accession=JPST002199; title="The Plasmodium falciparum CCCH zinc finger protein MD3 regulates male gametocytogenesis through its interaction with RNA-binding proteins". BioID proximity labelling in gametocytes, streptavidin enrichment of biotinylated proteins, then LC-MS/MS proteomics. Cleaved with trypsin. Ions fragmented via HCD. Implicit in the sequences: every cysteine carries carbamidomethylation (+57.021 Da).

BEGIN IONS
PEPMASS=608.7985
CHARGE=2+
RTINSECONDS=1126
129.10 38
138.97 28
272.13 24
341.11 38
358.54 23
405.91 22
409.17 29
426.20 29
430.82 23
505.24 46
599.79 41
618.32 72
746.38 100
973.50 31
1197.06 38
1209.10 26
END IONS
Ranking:
- QDNIQINSER | 90%
PTMs: none | Intensity explained: 54% | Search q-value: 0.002 | Neutral mass: 1215.582 Da | Peptide ends: one end was not made by the enzyme
Fragment assignments:
b3-NH3 341.11
y4 505.24
precursor-H2O^2 599.79
y5 618.32
y6 746.38
y8 973.50